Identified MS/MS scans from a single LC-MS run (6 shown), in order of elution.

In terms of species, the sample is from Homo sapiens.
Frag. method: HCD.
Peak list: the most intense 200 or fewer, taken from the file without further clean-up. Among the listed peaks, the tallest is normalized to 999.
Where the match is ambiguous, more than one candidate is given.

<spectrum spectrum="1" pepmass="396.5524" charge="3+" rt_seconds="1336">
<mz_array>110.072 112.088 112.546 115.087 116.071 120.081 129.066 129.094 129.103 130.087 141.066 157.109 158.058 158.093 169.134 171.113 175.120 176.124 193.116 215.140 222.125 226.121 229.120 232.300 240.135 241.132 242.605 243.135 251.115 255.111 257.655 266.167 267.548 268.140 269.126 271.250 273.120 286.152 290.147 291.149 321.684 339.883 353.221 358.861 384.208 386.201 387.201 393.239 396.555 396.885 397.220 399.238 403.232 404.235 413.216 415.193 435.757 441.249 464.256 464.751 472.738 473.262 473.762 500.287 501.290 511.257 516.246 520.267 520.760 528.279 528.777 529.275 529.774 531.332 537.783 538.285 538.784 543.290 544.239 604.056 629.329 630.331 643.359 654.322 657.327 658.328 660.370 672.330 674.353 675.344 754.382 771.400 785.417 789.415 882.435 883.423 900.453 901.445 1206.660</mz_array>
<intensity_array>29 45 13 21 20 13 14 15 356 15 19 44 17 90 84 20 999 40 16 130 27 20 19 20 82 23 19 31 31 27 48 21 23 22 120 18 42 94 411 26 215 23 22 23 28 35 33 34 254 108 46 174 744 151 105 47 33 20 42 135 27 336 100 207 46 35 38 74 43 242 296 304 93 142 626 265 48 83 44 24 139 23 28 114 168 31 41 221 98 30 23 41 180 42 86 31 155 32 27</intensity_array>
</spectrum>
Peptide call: IEREEKIDR (confidence 0.99)
Modified residues: none
Peak annotations:
- y1, 175.120
- y3, 403.232
- y8++, 537.783
- y2, 290.147
- y7++, 473.262
- y8-NH3++, 529.275
- y8-H2O++, 528.777
- y8++ isotope, 538.285
- prec+++, 396.555
- b4, 528.279
- y5-H2O++, 321.684
- a4, 500.287
- b6, 785.417
- b3, 399.238
- b5, 657.327
- y3 isotope, 404.235
- y4, 531.332
- a5, 629.329
- y7-NH3++, 464.751
- a2, 215.140
- y7++ isotope, 473.762
- internal-ER, 286.152
- y8-NH3++ isotope, 529.774
- y1-NH3, 158.093
- internal-REEK, 543.290
- y4-NH3++, 257.655
- y8++ 2nd isotope, 538.784
- internal-ERE, 415.193
- a4 isotope, 501.290
- immonium R-NH3, 112.088
- internal-EREE, 544.239
- y1-H2O, 157.109
- y7-H2O++, 464.256
- y6, 789.415
- y2-NH3, 273.120
- y6-H2O, 771.400
- y5, 660.370
- y1 isotope, 176.124
- b4-NH3, 511.257
- b2, 243.135
- b5 isotope, 658.328
- b6-H2O++, 384.208
- y2 isotope, 291.149
- a5 isotope, 630.331
- y8+++, 358.861
- internal-ER-H2O, 268.140
- y4++, 266.167
- internal-ID, 229.120
- y3-H2O++, 193.116

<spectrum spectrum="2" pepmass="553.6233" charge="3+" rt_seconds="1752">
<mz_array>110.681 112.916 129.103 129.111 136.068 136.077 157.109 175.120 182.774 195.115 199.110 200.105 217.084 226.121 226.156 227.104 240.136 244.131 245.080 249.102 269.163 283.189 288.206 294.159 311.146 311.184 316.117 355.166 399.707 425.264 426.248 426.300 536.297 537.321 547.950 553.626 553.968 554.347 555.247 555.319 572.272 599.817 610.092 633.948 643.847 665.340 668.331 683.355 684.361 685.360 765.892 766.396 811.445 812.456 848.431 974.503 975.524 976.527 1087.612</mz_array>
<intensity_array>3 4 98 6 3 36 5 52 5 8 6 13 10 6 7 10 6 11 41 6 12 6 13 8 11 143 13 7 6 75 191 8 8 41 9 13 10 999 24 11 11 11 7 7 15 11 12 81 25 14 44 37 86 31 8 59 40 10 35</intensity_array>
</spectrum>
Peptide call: KDEAQLYKEEHLR (confidence 0.99)
Modified residues: none
Peak annotations:
- y6, 811.445
- y5, 683.355
- y3, 425.264
- y7, 974.503
- y1, 175.120
- y12++, 765.892
- internal-DE, 245.080
- y12++ isotope, 766.396
- immonium Y, 136.077
- y8, 1087.612
- y5 isotope, 684.361
- b5-NH3, 555.247
- y10++, 643.847
- y5 2nd isotope, 685.360
- y2, 288.206
- internal-AQ, 200.105
- internal-DEA, 316.117
- prec+++, 553.626
- b6-NH3, 668.331
- b2, 244.131
- y9-NH3++, 599.817
- y5-H2O, 665.340
- b5, 572.272
- b2-NH3, 227.104
- internal-DE-CO, 217.084
- prec-NH3+++, 547.950
- y4-H2O, 536.297
- b7, 848.431
- b3-H2O, 355.166
- b2-H2O, 226.121
- y1-H2O, 157.109

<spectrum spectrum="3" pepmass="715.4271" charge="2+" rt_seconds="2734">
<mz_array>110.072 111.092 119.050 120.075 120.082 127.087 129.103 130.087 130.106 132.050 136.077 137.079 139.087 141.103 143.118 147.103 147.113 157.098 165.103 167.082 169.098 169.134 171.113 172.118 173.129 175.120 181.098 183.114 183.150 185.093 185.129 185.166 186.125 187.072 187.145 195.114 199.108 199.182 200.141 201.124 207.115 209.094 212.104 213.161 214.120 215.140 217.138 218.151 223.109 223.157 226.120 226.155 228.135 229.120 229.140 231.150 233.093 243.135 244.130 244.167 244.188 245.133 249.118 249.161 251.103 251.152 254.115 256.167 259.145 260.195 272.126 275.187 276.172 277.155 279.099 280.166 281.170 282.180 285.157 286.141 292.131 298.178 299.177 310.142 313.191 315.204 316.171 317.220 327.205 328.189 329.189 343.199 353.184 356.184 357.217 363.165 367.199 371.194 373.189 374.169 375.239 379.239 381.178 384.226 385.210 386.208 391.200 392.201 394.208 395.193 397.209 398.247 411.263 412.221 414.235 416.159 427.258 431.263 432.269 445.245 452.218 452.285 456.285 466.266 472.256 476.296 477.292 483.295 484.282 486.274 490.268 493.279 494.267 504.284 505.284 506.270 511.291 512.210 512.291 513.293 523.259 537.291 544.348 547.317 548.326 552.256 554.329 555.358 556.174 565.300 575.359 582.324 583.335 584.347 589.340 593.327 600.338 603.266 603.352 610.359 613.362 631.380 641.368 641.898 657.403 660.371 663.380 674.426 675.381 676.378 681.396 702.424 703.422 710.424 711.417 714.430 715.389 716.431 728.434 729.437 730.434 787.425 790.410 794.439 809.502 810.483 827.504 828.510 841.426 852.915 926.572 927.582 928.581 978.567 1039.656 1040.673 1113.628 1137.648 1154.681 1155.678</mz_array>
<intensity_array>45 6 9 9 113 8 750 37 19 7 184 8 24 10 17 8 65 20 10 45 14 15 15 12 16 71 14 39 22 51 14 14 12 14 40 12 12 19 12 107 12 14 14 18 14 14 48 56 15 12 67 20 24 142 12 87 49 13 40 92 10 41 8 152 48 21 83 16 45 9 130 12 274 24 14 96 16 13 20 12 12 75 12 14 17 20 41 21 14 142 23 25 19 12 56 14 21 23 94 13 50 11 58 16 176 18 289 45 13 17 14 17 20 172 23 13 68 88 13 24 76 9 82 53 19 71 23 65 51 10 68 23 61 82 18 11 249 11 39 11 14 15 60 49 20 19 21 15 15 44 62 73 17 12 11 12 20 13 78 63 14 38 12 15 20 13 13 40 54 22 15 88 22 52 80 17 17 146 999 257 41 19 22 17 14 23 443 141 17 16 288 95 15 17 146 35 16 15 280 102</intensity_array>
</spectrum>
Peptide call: FKDIVVPSLNVAK (confidence 0.99)
Modified residues: none
Peak annotations:
- y7, 728.434
- y1-H2O, 129.103
- y8, 827.504
- b3, 391.200
- y9, 926.572
- y11, 1154.681
- b2, 276.172
- y7 isotope, 729.437
- internal-PSLNV, 511.291
- internal-PSLN, 412.221
- y10, 1039.656
- internal-DI, 229.120
- internal-DIV, 328.189
- y8 isotope, 828.510
- immonium F, 120.082
- y2-NH3, 201.124
- y11 isotope, 1155.678
- internal-PSL-H2O, 280.166
- y9 isotope, 927.582
- b3-H2O, 373.189
- b6, 702.424
- y4, 431.263
- internal-KDIV, 456.285
- b4, 504.284
- b5, 603.352
- internal-PSL, 298.178
- internal-PSLNVA, 582.324
- internal-DIVV, 427.258
- y1, 147.113
- a5, 575.359
- y5, 544.348
- y2, 218.151
- internal-KDI, 357.217
- y7-H2O, 710.424
- internal-PS, 185.093
- internal-PS-H2O, 167.082
- b2-NH3, 259.145
- b3 isotope, 392.201
- y7 2nd isotope, 730.434
- a6, 674.426
- internal-KD, 244.130
- internal-PSLNV isotope, 512.291
- y6, 631.380
- y1-NH3, 130.087
- b6-NH3++, 343.199
- internal-LN, 228.135
- internal-DIV isotope, 329.189
- y4-NH3, 414.235
- y8-NH3, 810.483
- b6 isotope, 703.422
- y3, 317.220
- internal-NVA, 285.157
- internal-PS-CO, 157.098
- y1-H2O isotope, 130.106
- b4 isotope, 505.284
- internal-IV, 213.161
- internal-VA-CO, 143.118
- b10, 1113.628
- internal-PSL-H2O isotope, 281.170
- y11-NH3, 1137.648
- internal-VA, 171.113
- y9 2nd isotope, 928.581
- y12++, 641.898
- internal-IV-CO, 185.166
- internal-NV, 214.120
- internal-LNV, 327.205
- b3-NH3, 374.169
- y4 isotope, 432.269
- y2-H2O, 200.141
- internal-NV-CO, 186.125
- internal-PSLNV 2nd isotope, 513.293
- b4-H2O, 486.274

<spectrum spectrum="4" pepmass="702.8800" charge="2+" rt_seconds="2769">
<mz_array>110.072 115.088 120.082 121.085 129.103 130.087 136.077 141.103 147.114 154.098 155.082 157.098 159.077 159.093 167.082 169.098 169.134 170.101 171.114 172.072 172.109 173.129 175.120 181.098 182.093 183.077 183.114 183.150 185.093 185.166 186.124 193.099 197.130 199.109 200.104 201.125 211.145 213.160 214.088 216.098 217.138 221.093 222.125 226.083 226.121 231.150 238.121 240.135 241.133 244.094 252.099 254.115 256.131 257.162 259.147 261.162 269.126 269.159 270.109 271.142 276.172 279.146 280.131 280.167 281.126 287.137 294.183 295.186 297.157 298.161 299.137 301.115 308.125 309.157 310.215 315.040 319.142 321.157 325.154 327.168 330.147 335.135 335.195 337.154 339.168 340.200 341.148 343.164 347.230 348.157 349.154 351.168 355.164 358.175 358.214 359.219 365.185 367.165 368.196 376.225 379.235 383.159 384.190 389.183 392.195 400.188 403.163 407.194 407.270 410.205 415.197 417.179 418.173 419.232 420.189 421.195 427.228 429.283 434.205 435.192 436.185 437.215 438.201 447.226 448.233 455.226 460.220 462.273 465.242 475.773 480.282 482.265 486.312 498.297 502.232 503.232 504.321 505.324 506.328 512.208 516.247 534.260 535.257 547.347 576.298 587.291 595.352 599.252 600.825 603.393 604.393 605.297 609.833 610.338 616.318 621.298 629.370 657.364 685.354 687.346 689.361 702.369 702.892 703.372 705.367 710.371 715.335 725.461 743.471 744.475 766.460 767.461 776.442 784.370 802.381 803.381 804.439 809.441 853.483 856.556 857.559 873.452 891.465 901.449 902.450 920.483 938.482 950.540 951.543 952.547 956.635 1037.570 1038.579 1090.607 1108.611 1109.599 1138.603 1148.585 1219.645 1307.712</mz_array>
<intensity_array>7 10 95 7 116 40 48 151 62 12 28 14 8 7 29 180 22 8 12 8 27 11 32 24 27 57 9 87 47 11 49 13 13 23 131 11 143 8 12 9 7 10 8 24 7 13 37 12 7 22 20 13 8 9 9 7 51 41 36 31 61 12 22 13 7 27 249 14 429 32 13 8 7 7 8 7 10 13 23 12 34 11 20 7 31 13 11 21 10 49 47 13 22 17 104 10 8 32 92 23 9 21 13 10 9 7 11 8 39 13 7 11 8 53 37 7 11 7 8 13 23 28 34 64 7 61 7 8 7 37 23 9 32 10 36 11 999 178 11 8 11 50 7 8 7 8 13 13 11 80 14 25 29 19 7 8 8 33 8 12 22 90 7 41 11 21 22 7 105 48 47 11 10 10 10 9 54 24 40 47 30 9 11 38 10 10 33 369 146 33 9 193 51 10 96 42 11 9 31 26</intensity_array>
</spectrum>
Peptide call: PAQASPSYVPLFK (confidence 0.99)
Modified residues: none
Peak annotations:
- y4, 504.321
- b3, 297.157
- y8, 950.540
- y2, 294.183
- y9, 1037.570
- b2, 169.098
- y4 isotope, 505.324
- a2, 141.103
- y8 isotope, 951.543
- internal-PL, 211.145
- internal-AQ, 200.104
- y1-H2O, 129.103
- internal-PLF, 358.214
- y10, 1108.611
- immonium F, 120.082
- b4, 368.196
- internal-PL-CO, 183.150
- y5, 603.393
- internal-PSYV, 447.226
- y1, 147.114
- y2-H2O, 276.172
- b5, 455.226
- y9 isotope, 1038.579
- internal-QAS-H2O, 269.126
- internal-PSY, 348.157
- immonium Y, 136.077
- y6, 766.460
- internal-SP, 185.093
- a3, 269.159
- y1-NH3, 130.087
- y7, 853.483
- y3, 407.270
- b9, 901.449
- y8++, 475.773
- internal-ASP-H2O, 238.121
- internal-PSY-H2O, 330.147
- b5-NH3, 438.201
- internal-PSYVPL, 657.364
- y8 2nd isotope, 952.547
- y4-H2O, 486.312
- b3 isotope, 298.161
- internal-AQA, 271.142
- y11-NH3, 1219.645
- internal-SP-H2O, 167.082
- y11-H2O++, 609.833
- b5-H2O, 437.215
- internal-QAS, 287.137
- internal-AQ-CO, 172.109
- y12, 1307.712
- b3-NH3, 280.131
- internal-VP-CO, 169.134
- internal-ASPS, 343.164
- y11-H2O++ isotope, 610.338
- internal-AQAS, 358.175
- internal-SP-CO, 157.098
- y2 isotope, 295.186
- y5 isotope, 604.393
- internal-SPSY, 435.192
- b4-NH3, 351.168
- internal-QASP, 384.190
- a4, 340.200
- internal-VP, 197.130
- b3-H2O, 279.146
- y4 2nd isotope, 506.328
- y6 isotope, 767.461
- y10-H2O, 1090.607
- b8-H2O, 784.370
- b8, 802.381
- b9 isotope, 902.450
- internal-PLF isotope, 359.219
- a9, 873.452
- b8 isotope, 803.381
- internal-ASP, 256.131
- b2 isotope, 170.101
- internal-AS, 159.077
- internal-VPL, 310.215
- b7-H2O, 621.298
- internal-LF, 261.162
- internal-PSYV isotope, 448.233
- immonium F isotope, 121.085

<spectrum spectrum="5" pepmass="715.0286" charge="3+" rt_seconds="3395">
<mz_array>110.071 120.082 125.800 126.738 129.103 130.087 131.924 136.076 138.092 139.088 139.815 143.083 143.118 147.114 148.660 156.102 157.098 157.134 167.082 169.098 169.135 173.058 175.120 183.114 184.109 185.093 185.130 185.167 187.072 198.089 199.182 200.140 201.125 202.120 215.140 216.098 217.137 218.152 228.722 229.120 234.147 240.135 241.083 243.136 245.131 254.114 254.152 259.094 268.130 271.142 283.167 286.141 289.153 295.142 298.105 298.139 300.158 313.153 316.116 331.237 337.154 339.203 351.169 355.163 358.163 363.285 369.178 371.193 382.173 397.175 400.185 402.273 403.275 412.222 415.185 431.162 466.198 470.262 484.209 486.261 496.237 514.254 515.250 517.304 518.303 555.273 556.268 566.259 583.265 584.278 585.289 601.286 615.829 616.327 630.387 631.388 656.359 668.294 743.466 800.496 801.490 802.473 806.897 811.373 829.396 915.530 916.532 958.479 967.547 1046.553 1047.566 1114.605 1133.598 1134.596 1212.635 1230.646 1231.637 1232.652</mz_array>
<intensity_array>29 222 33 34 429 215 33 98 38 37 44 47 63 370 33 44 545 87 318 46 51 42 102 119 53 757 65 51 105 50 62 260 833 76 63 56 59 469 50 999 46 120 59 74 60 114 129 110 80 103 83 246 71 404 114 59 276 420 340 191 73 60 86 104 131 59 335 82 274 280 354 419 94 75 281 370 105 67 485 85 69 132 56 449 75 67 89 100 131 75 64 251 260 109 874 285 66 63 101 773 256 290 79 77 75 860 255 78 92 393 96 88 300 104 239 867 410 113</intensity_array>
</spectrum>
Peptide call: VEEGVSPSQPSMDGILDAIAK (confidence 0.99)
Modified residues: none
Peak annotations:
- b2, 229.120
- y6, 630.387
- y12, 1230.646
- y9, 915.530
- a2, 201.125
- y8, 800.496
- internal-SP, 185.093
- internal-GV, 157.098
- y2, 218.152
- y5, 517.304
- y1-H2O, 129.103
- internal-PSQ, 313.153
- y4, 402.273
- internal-PSQ-H2O, 295.142
- y10, 1046.553
- y1, 147.114
- internal-PSMD, 431.162
- internal-SPSQ, 400.185
- internal-EEG, 316.116
- internal-SP-H2O, 167.082
- y11, 1133.598
- y6 isotope, 631.388
- b4, 415.185
- b4-H2O, 397.175
- internal-LDA, 300.158
- y2-H2O, 200.140
- y12++, 615.829
- y9 isotope, 916.532
- b6, 601.286
- internal-EGV, 286.141
- y12-H2O, 1212.635
- y1-NH3, 130.087
- y3, 331.237
- b5, 514.254
- b3, 358.163
- internal-EEG-H2O, 298.105
- internal-EE, 259.094
- y12++ isotope, 616.327
- internal-EG, 187.072
- y11 isotope, 1134.596
- y7, 743.466
- y4 isotope, 403.275
- internal-AI-CO, 157.134
- a5, 486.261
- internal-VSPS, 371.193
- internal-EGV-H2O, 268.130
- y16-NH3++, 806.897
- y5 isotope, 518.303
- b5-H2O, 496.237
- internal-AI, 185.130
- internal-EE-H2O, 241.083
- internal-SQ, 216.098
- internal-SQ-H2O, 198.089
- internal-DG, 173.058

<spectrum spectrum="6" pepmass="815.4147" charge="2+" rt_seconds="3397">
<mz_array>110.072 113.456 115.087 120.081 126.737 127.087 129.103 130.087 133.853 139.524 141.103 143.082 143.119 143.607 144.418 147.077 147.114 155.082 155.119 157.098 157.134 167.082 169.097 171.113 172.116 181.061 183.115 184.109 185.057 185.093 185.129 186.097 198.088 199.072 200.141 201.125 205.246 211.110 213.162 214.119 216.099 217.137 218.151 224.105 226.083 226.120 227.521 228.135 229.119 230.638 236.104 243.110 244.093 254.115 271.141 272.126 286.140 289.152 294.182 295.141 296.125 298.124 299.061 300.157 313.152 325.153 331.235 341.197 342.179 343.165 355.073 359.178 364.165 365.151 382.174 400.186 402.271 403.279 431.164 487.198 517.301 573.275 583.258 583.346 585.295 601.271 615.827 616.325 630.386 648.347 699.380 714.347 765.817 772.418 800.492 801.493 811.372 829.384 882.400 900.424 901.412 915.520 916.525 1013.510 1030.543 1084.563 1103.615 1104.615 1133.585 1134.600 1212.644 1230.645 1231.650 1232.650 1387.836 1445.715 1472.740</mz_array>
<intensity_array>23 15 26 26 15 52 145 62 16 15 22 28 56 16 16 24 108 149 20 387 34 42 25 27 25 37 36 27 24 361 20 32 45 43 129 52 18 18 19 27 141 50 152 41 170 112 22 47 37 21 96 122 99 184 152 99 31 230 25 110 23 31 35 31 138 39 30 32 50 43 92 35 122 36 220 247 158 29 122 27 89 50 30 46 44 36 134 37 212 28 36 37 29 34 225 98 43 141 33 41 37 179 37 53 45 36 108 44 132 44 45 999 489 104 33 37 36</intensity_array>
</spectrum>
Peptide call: SPSQPSMDGILDAIAK (confidence 0.99)
Modified residues: none
Peak annotations:
- y12, 1230.645
- y12 isotope, 1231.650
- a2, 157.098
- b2, 185.093
- b4, 400.186
- y8, 800.492
- b4-H2O, 382.174
- y6, 630.386
- b3-H2O, 254.115
- y9, 915.520
- y4, 402.271
- y2, 218.151
- y1-H2O, 129.103
- internal-SQ, 216.099
- internal-PSQ, 313.152
- y12++, 615.827
- y11, 1133.585
- y2-H2O, 200.141
- internal-PSMD, 431.164
- internal-QP, 226.120
- internal-PSQ-H2O, 295.141
- y1, 147.114
- y12 2nd isotope, 1232.650
- b3, 272.126
- y8 isotope, 801.493
- y5, 517.301
- y1-NH3, 130.087
- internal-GI-CO, 143.119
- y2-NH3, 201.125
- internal-SQ-H2O, 198.088
- y12-H2O, 1212.644
- b2-H2O, 167.082
- internal-LD, 229.119
- y12++ isotope, 616.325
- y9 isotope, 916.525
- internal-PSMDGI, 601.271
- internal-AI-CO, 157.134
- b2 isotope, 186.097
- internal-LDA, 300.157
- internal-DGI, 286.140
- y3, 331.235
- internal-GI, 171.113
- internal-AI, 185.129